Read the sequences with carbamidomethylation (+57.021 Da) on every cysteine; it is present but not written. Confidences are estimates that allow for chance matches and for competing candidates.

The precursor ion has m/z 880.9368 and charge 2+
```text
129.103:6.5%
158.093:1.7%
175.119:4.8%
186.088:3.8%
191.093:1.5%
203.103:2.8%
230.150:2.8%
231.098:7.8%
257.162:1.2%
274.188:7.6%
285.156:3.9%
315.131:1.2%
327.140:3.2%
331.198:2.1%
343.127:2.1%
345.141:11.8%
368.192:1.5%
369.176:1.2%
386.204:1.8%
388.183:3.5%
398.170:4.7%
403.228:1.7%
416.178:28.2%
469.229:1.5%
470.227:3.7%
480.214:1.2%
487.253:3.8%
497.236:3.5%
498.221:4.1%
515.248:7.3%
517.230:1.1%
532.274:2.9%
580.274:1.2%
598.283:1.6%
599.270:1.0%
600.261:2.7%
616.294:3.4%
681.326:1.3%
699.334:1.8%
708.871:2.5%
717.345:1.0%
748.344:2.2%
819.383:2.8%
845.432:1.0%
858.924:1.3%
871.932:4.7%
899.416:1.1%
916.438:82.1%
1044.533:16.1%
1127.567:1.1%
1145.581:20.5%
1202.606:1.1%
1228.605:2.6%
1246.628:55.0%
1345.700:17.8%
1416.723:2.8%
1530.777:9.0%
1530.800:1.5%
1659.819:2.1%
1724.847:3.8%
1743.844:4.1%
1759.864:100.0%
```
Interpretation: TENAVTTKPASEEEVR (99%)
PTMs: none; Calculated monoisotopic mass: 1759.8588 Da; Precursor mass error: +0.1 ppm; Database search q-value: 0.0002; Species: Streptomyces rimosus; Observed mass: 1759.859 Da; Residues whose order the peaks leave open: S11-E12
Fragment assignments: 175.119 = y1, 274.188 = y2, 403.228 = y3, 532.274 = y4, 748.344 = y6, 819.383 = y7, 916.438 = y8, 1044.533 = y9, 1145.581 = y10, 1246.628 = y11, 1345.700 = y12, 1416.723 = y13, 708.871 = y13++, 1530.777 = y14, 1659.819 = y15, 231.098 = b2, 345.141 = b3, 416.178 = b4, 515.248 = b5, 616.294 = b6, 717.345 = b7, 845.432 = b8, 158.093 = y1-NH3, 257.162 = y2-NH3, 386.204 = y3-NH3, 899.416 = y8-NH3, 1127.567 = y10-H2O, 398.170 = b4-H2O, 497.236 = b5-H2O, 498.221 = b5-NH3, 598.283 = b6-H2O, 599.270 = b6-NH3, 699.334 = b7-H2O, 203.103 = a2, 388.183 = a4, 487.253 = a5, 871.932 = parent-H2O++, 186.088 = NA internal, 230.150 = TK internal, 285.156 = NAV internal, 315.131 = ENA internal, 331.198 = TTK internal

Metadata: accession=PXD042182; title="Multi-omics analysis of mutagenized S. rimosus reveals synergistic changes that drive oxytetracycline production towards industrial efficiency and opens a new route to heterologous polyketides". Taxonomy: Streptomyces rimosus subsp. rimosus. Experimental condition: material: cells. Proteins were cut into peptides with trypsin. The mass spectrometer was Q Exactive HF. Peaks come from MaxQuant's processed lists, in which most multiply charged fragments are given as 1+.